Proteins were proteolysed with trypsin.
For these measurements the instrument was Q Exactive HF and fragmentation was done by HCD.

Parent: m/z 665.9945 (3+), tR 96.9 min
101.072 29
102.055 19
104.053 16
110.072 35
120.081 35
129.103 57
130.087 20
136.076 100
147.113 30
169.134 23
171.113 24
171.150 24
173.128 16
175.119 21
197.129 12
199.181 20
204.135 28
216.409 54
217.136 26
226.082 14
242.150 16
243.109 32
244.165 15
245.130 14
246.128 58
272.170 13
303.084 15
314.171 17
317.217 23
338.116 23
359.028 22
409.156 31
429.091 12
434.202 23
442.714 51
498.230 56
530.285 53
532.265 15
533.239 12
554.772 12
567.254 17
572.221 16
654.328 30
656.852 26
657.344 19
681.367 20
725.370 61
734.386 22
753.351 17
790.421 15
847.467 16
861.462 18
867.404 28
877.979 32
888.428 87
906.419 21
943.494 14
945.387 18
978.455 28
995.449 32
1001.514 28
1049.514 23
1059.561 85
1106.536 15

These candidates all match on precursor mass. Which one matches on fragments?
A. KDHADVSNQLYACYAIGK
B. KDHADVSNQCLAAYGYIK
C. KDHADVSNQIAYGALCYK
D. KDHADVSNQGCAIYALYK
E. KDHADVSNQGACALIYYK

(A)
Number of matched b and y ions: 14 for A, 8 for B, 11 for C, 8 for D and 8 for E.

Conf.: 99%
Peak annotations: 147.113 -> y1 | 204.135 -> y2 | 317.217 -> y3 | 654.328 -> y6 | 725.370 -> y7 | 888.428 -> y8 | 1001.514 -> y9 | 567.254 -> b5 | 753.351 -> b7 | 867.404 -> b8 | 434.202 -> b8++ | 995.449 -> b9 | 498.230 -> b9++ | 554.772 -> b10++ | 129.103 -> y1-H2O | 130.087 -> y1-NH3 | 242.150 -> int(AIG) | 338.116 -> int(YAC) | 409.156 -> int(ACYA) | 101.072 -> imm Q | 110.072 -> imm H | 136.076 -> imm Y